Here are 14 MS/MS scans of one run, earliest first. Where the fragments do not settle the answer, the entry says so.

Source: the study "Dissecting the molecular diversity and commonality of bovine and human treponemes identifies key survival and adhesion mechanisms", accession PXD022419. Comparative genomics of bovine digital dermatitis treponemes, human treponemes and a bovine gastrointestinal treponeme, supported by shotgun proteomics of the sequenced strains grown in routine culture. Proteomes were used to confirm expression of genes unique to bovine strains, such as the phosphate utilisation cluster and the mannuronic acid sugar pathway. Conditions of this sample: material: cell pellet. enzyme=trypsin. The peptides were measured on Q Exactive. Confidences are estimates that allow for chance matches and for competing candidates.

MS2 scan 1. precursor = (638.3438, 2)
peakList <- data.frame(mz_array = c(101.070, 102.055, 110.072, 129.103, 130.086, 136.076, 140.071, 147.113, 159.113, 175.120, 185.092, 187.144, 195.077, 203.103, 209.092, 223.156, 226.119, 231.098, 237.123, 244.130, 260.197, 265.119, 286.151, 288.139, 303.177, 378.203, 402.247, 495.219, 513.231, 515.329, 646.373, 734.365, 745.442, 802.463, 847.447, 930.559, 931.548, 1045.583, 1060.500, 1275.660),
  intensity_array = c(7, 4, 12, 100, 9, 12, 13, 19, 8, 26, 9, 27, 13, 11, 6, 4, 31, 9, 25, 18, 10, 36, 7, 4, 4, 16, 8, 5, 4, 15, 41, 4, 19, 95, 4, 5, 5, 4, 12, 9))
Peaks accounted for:
mz,ion
102.055,a_1
175.120,y_1
203.103,a_2
231.098,b_2
286.151,y_2-NH3
288.139,int. GVM
303.177,y_2
402.247,y_3
513.231,b_5-H2O
515.329,y_4
646.373,y_5
745.442,y_6
802.463,y_7
930.559,y_8
1045.583,y_9
Possible peptides: {"ETDKGVMLVQR": 0.99}
Molecular formula: C53H94N16O18S
Monoisotopic mass: 1274.6653 Da
Intensity explained: 38%
Cleavages seen: 9 of 10
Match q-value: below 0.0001
Neutral mass: 1274.673 Da
Order taken from the database: E1-T2

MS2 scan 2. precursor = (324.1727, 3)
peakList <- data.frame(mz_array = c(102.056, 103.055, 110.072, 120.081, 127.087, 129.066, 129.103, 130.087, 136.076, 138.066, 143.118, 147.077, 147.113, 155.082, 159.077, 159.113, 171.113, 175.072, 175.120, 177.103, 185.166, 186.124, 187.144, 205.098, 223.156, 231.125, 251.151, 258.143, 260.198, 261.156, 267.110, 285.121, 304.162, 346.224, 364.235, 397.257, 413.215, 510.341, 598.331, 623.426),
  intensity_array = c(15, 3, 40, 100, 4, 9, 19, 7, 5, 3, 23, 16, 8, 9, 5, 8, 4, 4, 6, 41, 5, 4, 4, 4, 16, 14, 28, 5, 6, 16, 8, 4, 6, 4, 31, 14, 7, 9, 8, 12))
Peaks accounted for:
mz,ion
102.056,immonium E
120.081,immonium F
136.076,immonium Y
175.120,y_1
304.162,y_2
Possible peptides: {"KFYDLER": 0.40}
Neutral mass: 969.496 Da

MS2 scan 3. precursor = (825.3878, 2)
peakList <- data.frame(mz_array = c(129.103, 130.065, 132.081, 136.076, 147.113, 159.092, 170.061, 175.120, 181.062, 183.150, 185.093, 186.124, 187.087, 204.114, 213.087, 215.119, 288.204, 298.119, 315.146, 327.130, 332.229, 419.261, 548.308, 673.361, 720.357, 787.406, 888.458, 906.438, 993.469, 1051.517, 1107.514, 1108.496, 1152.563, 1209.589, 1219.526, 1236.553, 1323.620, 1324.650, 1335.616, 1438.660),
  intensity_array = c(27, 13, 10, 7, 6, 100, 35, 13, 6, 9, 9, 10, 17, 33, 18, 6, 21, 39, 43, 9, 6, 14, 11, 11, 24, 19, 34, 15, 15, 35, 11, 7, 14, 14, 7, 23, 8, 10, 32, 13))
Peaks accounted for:
mz,ion
129.103,y_1-H2O
147.113,y_1
159.092,immonium W
186.124,int. GK
298.119,b_2-NH3
315.146,b_2
332.229,y_3
419.261,y_4
548.308,y_5
720.357,y_7
906.438,y_8
993.469,y_9
1107.514,y_10
1219.526,y_11-NH3
1236.553,y_11
1335.616,y_12
Possible peptides: {"WQVENSWGDESGKK": 0.99}
Molecular formula: C72H104N20O25
Monoisotopic mass: 1648.7481 Da
Intensity explained: 51%
Cleavages seen: 10 of 13
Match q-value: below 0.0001
Neutral mass: 1648.761 Da
Order taken from the database: W1-Q2, G8-D9, G12-K13
Likely also present: LPDNGTYTNANAELR (2+), giving y_1 175.120, y_2 288.204, y_6 673.361, y_7 787.406, y_8 888.458, y_9 1051.517, y_10 1152.563, y_11 1209.589, y_13 1438.660

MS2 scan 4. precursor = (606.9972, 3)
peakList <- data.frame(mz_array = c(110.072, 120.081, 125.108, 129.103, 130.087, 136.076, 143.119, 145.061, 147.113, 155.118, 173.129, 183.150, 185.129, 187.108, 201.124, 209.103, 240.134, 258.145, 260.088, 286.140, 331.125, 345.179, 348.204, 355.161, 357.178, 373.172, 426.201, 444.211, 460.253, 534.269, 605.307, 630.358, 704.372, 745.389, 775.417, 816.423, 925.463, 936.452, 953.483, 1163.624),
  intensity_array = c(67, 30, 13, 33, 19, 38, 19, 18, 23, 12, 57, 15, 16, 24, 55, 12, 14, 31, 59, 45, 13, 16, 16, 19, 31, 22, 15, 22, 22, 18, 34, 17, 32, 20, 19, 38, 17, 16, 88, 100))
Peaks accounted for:
mz,ion
110.072,immonium H
129.103,y_1-H2O
130.087,y_1-NH3
145.061,int. SG
147.113,y_1
173.129,a_2
185.129,int. IA
201.124,b_2
209.103,int. HA
240.134,b_3-H2O
258.145,b_3
260.088,int. SGD
286.140,int. GDI
345.179,a_4
348.204,int. PLH
355.161,b_4-H2O
357.178,int. GDIA
373.172,b_4
460.253,y_4
534.269,int. PLHAD
605.307,int. PLHADA
630.358,y_6
745.389,y_7
816.423,y_8
936.452,y_9-NH3
953.483,y_9
1163.624,y_11
Possible peptides: {"LSGDIAVPLHADAVANQK": 0.98}
Molecular formula: C79H131N23O26
Monoisotopic mass: 1817.9636 Da
Intensity explained: 77%
Cleavages seen: 10 of 17
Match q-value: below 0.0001
Neutral mass: 1817.970 Da
Order taken from the database: L1-S2, I5-V7, P8-L9, A13-V14, A15-Q17

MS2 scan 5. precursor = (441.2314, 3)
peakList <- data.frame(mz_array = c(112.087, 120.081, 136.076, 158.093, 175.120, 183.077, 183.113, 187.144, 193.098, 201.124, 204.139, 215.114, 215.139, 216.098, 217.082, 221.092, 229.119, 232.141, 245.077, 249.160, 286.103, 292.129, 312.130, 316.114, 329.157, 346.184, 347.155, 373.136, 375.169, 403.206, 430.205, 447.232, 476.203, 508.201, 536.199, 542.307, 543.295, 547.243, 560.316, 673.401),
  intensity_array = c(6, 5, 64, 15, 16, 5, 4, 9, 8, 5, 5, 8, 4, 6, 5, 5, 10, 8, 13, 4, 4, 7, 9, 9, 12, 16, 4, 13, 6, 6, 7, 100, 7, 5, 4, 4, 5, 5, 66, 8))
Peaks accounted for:
mz,ion
112.087,immonium R-NH3
136.076,immonium Y
158.093,y_1-NH3
175.120,y_1
187.144,int. IT-CO
193.098,int. GY-CO
201.124,a_2
215.114,y_2-NH3
215.139,int. IT
216.098,int. TN
217.082,int. DE-CO
221.092,int. GY
229.119,b_2
232.141,y_2
245.077,int. DE
292.129,int. AGY
316.114,int. DEA
329.157,y_3-NH3
346.184,y_3
373.136,int. DEAG
430.205,y_4-NH3
447.232,y_4
542.307,y_5-H2O
543.295,y_5-NH3
560.316,y_5
673.401,y_6
Possible peptides: {"LDEAGYIITNGR": 0.99}
Molecular formula: C57H92N16O20
Monoisotopic mass: 1320.6674 Da
Intensity explained: 85%
Cleavages seen: 7 of 11
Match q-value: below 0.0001
Neutral mass: 1320.672 Da
Order taken from the database: L1-D2, E3-Y6

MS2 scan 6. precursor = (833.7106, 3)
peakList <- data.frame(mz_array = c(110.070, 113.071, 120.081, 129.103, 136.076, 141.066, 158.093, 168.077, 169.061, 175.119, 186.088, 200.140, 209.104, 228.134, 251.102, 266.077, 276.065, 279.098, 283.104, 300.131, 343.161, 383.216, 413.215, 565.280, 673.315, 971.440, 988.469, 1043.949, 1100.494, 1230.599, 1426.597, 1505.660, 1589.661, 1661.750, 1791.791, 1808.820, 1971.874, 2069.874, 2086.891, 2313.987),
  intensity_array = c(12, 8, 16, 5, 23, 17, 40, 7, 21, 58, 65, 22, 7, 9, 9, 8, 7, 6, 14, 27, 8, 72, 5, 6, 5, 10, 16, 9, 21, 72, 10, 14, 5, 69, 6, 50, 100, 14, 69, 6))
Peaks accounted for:
mz,ion
110.070,immonium H
120.081,immonium F
136.076,immonium Y
158.093,a_2
168.077,b_2-H2O
169.061,b_2-NH3
175.119,y_1
186.088,b_2
200.140,int. NI-CO
209.104,int. AH
228.134,int. NI
251.102,int. DY-CO
276.065,int. C(+57.02)D
279.098,int. DY
283.104,b_3-NH3
300.131,b_3
343.161,int. NID
383.216,y_3
413.215,b_4
673.315,y_11 2+
971.440,y_8-NH3
988.469,y_8
1043.949,y_17 2+
1100.494,y_18 2+
1230.599,y_10
1505.660,y_12
1661.750,y_14
1791.791,y_15-NH3
1808.820,y_15
1971.874,y_16
2069.874,y_17-NH3
2086.891,y_17
Possible peptides: {"NANIDYFGVC(+57.02)DLEGNRYDAHR": 0.99}
Molecular formula: C106H155N33O36S
Monoisotopic mass: 2498.1033 Da
Intensity explained: 93%
Cleavages seen: 12 of 20
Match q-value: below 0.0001
Neutral mass: 2498.110 Da
Order taken from the database: N1-A2, G8-V9, L12-E13, G14-D18, A19-H20

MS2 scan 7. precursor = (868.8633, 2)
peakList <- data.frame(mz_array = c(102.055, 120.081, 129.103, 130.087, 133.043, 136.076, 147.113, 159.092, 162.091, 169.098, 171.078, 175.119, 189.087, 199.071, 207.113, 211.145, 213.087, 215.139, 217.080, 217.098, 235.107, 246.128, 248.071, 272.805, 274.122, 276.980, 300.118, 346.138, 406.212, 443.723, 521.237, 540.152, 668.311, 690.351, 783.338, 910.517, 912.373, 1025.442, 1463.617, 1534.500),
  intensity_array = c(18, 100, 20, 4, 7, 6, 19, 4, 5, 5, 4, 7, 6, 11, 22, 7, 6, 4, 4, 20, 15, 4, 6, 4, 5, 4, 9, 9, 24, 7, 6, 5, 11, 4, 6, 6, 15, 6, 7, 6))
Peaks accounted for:
mz,ion
102.055,immonium E
120.081,immonium F
129.103,y_1-H2O
130.087,y_1-NH3
133.043,immonium C(cam)
147.113,y_1
171.078,int. TS-H2O
189.087,int. TS
199.071,int. SE-H2O
207.113,a_2
217.080,int. SE
217.098,b_2-H2O
235.107,b_2
246.128,int. C(+57.02)I-CO
248.071,int. SC(+57.02)
274.122,int. C(+57.02)I
346.138,b_3-H2O
406.212,y_3
521.237,y_4
668.311,y_5
783.338,y_6
912.373,y_7
Possible peptides: {"FSETSC(+57.02)IEDFDC(+57.02)VK": 0.99}
Molecular formula: C73H109N17O28S2
Monoisotopic mass: 1735.7069 Da
Intensity explained: 77%
Cleavages seen: 7 of 13
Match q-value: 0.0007
Neutral mass: 1735.712 Da
Order taken from the database: F1-S2, E3-I7, C12-V13

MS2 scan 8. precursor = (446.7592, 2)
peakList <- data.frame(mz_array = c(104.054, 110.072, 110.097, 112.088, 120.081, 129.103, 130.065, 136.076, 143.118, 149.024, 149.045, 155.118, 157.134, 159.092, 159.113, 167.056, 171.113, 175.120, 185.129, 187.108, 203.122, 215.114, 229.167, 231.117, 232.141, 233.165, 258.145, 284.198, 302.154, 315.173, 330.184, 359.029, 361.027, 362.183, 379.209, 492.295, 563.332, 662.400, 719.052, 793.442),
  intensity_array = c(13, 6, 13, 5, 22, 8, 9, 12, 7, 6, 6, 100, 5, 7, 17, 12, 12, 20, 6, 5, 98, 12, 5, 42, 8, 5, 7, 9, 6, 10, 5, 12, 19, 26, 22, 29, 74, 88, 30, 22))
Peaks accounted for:
mz,ion
104.054,immonium M
112.088,immonium R-NH3
120.081,immonium F
143.118,int. VA-CO
157.134,int. AI-CO
171.113,int. VA
175.120,y_1
185.129,int. AI
203.122,a_2
215.114,y_2-NH3
231.117,b_2
232.141,y_2
284.198,int. VAI
302.154,int. MVA
330.184,b_3
362.183,y_3-NH3
379.209,y_3
492.295,y_4
563.332,y_5
662.400,y_6
793.442,y_7
Possible peptides: {"VMVAIFGR": 0.99}
Molecular formula: C41H69N11O9S
Monoisotopic mass: 891.5000 Da
Intensity explained: 65%
Cleavages seen: 7 of 7
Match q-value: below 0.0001
Neutral mass: 891.504 Da
Order taken from the database: none

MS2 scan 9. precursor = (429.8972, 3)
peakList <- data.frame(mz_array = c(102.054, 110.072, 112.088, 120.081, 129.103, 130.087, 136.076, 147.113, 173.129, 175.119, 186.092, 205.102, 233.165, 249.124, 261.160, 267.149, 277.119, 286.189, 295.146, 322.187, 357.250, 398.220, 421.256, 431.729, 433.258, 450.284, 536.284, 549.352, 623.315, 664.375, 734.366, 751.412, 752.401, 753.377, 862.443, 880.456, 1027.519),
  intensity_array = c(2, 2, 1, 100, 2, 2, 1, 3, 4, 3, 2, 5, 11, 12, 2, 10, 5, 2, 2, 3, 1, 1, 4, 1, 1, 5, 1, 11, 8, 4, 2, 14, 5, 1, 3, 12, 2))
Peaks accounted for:
mz,ion
102.054,immonium E
112.088,immonium R-NH3
120.081,immonium F
129.103,y_1-H2O
130.087,y_1-NH3
147.113,y_1
233.165,a_2
249.124,int. FE-CO
261.160,b_2
267.149,int. FF-CO
277.119,int. FE
286.189,y_2-NH3
295.146,int. FF
431.729,y_7-H2O 2+
433.258,y_3-NH3
450.284,y_3
549.352,y_4
664.375,y_5
751.412,y_6
862.443,y_7-H2O
880.456,y_7
1027.519,y_8
Possible peptides: {"LFFESDVFRK": 0.99}
Molecular formula: C62H90N14O16
Monoisotopic mass: 1286.6659 Da
Intensity explained: 82%
Cleavages seen: 7 of 9
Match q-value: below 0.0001
Neutral mass: 1286.670 Da
Order taken from the database: L1-F2, F8-R9

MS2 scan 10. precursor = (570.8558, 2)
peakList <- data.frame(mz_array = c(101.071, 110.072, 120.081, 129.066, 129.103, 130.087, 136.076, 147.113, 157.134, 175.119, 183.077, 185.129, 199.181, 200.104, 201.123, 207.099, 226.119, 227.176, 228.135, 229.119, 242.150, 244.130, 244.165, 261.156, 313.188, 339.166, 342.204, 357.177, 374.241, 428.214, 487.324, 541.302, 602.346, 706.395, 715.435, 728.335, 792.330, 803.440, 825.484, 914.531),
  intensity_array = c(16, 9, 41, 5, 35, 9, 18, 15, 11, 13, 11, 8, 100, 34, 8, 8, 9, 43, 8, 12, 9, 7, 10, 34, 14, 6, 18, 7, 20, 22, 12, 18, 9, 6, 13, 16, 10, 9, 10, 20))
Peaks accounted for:
mz,ion
101.071,immonium Q
129.103,y_1-H2O
130.087,y_1-NH3
147.113,y_1
157.134,int. LA-CO
185.129,int. LA
199.181,a_2
200.104,int. AQ
201.123,int. LD-CO
227.176,b_2
228.135,int. IN
229.119,int. LD
242.150,int. QL
244.130,y_2-NH3
261.156,y_2
313.188,int. LAQ
342.204,int. LDI
357.177,int. QLD
374.241,y_3
428.214,int. AQLD
487.324,y_4
602.346,y_5
715.435,y_6
825.484,y_7-H2O
914.531,y_8
Possible peptides: {"ILAQLDIINK": 0.99}
Molecular formula: C52H93N13O15
Monoisotopic mass: 1139.6914 Da
Intensity explained: 72%
Cleavages seen: 7 of 9
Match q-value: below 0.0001
Neutral mass: 1139.697 Da
Order taken from the database: A3-Q4

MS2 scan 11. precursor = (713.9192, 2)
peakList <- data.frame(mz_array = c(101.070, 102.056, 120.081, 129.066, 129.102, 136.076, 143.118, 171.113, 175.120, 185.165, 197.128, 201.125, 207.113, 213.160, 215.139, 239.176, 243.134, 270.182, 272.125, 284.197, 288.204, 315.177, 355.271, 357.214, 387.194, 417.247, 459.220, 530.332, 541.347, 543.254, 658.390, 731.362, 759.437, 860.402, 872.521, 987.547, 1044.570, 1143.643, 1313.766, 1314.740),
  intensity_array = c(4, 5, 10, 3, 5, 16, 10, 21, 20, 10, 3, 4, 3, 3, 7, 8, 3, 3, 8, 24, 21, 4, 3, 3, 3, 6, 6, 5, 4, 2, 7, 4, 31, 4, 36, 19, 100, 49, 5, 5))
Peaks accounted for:
mz,ion
101.070,immonium Q
102.056,immonium E
143.118,a_2
171.113,b_2
175.120,y_1
185.165,int. IV-CO
197.128,int. IT-H2O
213.160,int. IV
215.139,int. IT
243.134,int. IE
270.182,int. GIV
272.125,int. VGD
284.197,b_3
288.204,y_2
417.247,y_3
530.332,y_4
658.390,y_5
759.437,y_6
872.521,y_7
987.547,y_8
1044.570,y_9
1143.643,y_10
Possible peptides: {"IGIVGDITQIEIR": 0.99}
Molecular formula: C63H111N17O20
Monoisotopic mass: 1425.8191 Da
Intensity explained: 81%
Cleavages seen: 11 of 12
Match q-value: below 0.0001
Neutral mass: 1425.824 Da
Order taken from the database: I1-G2

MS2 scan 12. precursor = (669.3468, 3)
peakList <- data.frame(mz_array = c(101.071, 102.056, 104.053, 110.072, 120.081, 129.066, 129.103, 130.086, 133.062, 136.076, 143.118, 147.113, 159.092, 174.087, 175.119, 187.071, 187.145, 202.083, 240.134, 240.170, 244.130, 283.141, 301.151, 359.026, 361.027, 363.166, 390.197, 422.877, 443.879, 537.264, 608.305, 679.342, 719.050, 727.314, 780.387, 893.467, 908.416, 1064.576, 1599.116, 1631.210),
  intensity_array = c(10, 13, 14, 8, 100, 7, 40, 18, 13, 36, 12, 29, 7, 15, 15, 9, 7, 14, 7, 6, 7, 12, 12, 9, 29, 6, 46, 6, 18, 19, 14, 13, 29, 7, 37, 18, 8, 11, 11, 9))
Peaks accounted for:
mz,ion
101.071,immonium Q
102.056,immonium E
120.081,immonium F
129.103,y_1-H2O
130.086,y_1-NH3
147.113,y_1
174.087,a_2
187.071,int. GE
202.083,b_2
244.130,int. SVG
283.141,b_3-H2O
301.151,b_3
390.197,y_4
537.264,y_5
608.305,y_6
679.342,y_7
727.314,b_8-NH3
780.387,y_8
893.467,y_9
Possible peptides: {"NSVGGVETAQGILTAAFGGEK": 0.90}
Molecular formula: C86H140N24O31
Monoisotopic mass: 2005.0116 Da
Intensity explained: 62%
Cleavages seen: 9 of 20
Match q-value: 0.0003
Neutral mass: 2005.019 Da
Order taken from the database: N1-S2, G4-I12, G18-E20

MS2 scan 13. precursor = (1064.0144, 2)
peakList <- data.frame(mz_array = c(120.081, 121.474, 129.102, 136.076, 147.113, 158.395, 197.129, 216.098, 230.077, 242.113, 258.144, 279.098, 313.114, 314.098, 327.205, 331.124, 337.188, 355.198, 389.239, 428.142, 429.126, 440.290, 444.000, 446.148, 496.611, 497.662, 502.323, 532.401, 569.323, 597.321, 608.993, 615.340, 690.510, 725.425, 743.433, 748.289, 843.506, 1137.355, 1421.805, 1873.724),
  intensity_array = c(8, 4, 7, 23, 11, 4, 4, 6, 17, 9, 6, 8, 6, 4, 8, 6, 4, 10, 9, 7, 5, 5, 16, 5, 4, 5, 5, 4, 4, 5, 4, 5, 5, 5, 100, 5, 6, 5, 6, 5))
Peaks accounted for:
mz,ion
120.081,immonium F
129.102,y_1-H2O
136.076,immonium Y
147.113,y_1
197.129,int. VP
216.098,int. NT
230.077,b_2
242.113,int. PGS
258.144,y_2-H2O
279.098,int. DY
313.114,b_3-H2O
314.098,b_3-NH3
331.124,b_3
355.198,int. PGSL
389.239,y_3
428.142,b_4-H2O
429.126,b_4-NH3
446.148,b_4
502.323,y_4
597.321,int. PGSLLE
725.425,y_7-H2O
743.433,y_7
Possible peptides: {"DNTDYDLTAEFVPGSLLEK": 0.90}
Molecular formula: C94H143N21O35
Monoisotopic mass: 2126.0055 Da
Intensity explained: 73%
Cleavages seen: 7 of 18
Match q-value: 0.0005
Neutral mass: 2126.014 Da
Order taken from the database: D1-N2, Y5-V12, P13-S15, L17-E18

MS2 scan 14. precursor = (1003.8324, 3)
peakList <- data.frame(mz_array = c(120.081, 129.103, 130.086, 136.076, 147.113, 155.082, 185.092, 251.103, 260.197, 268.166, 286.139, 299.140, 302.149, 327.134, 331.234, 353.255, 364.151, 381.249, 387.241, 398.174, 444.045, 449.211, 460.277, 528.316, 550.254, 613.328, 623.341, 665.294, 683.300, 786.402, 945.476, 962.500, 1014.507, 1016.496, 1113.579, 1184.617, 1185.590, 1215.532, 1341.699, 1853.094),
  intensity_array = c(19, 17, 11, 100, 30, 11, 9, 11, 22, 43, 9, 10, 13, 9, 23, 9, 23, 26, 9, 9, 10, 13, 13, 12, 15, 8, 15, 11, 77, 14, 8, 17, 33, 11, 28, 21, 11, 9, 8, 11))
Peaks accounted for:
mz,ion
120.081,immonium F
129.103,y_1-H2O
130.086,y_1-NH3
136.076,immonium Y
147.113,y_1
155.082,int. PG
251.103,int. SY
260.197,y_2
268.166,int. PGL
286.139,int. AVD
299.140,int. YY-CO
302.149,b_3
327.134,int. YY
331.234,y_3
364.151,int. YEA
381.249,int. PGLI
460.277,y_4
528.316,b_5
623.341,y_5
786.402,y_6
962.500,b_9-H2O
1014.507,y_8
1113.579,y_9
1184.617,y_10
Possible peptides: {"FPGLISYTTPPGGGTTDYAVDIYYEALK": 0.90}
Molecular formula: C141H205N29O44
Monoisotopic mass: 3008.4695 Da
Intensity explained: 70%
Cleavages seen: 11 of 27
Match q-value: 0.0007
Neutral mass: 3008.475 Da
Order taken from the database: F1-G3, S6-Y18, D21-I22